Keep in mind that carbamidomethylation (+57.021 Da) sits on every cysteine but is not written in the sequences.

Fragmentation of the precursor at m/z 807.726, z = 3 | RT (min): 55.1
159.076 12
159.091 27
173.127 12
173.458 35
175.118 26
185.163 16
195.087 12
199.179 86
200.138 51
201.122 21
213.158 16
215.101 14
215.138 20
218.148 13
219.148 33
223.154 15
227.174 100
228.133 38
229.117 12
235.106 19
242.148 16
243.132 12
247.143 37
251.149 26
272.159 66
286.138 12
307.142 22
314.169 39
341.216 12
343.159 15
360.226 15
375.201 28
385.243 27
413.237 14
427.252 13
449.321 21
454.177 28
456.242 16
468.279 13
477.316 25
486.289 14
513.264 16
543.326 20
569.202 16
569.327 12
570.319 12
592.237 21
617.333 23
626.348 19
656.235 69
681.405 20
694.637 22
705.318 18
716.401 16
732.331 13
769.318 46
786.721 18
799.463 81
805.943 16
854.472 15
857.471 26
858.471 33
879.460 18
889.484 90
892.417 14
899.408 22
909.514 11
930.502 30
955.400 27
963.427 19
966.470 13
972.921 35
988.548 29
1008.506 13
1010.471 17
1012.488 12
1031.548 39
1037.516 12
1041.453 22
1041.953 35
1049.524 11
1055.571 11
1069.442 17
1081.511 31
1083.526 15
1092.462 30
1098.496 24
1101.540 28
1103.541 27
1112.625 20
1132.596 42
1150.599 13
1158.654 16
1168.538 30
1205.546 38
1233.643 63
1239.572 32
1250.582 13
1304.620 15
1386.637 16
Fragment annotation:
ion	m/z
y2+	307.142
y3+	454.177
y4+	569.202
y5+	656.235
y6+	769.318
y7+	955.400
y8+	1069.442
y16++	972.921
y17++	1041.453
y17+++	694.637
y18+++	732.331
b2+	227.174
b4+	477.316
b6+	681.405
b8+	909.514
y5-CH4SO+	592.237
y6-CH4SO+	705.318
a2+	199.179
a4+	449.321
W immonium	159.091
y17++ isotope	1041.953
Putative IDs:
#1 IIIHGFIDKGEENWLSDM[Oxidation]CK (confident)
PTMs: oxidation on M18
Formula: C107H165N27O33S2
Matched intensity: 27%
Cleavages seen: 12 of 19
Measured neutral mass: 2420.156 Da
Order taken from the database: G5-F6, I7-D8, K9-E12, C19-K20

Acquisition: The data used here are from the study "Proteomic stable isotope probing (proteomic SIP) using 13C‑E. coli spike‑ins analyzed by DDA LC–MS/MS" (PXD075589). Recorded for this sample: organism: mouse gut microbiome with Escherichia coli spike-in; material: feces peptides spiked with E. coli peptides; treatment: 13C-labeled E. coli peptide spike-in; dose: 50 atom% 13C. The peptides come from proteins digested with trypsin. Mass spectrometer: Orbitrap Fusion. Fragmentation method: HCD.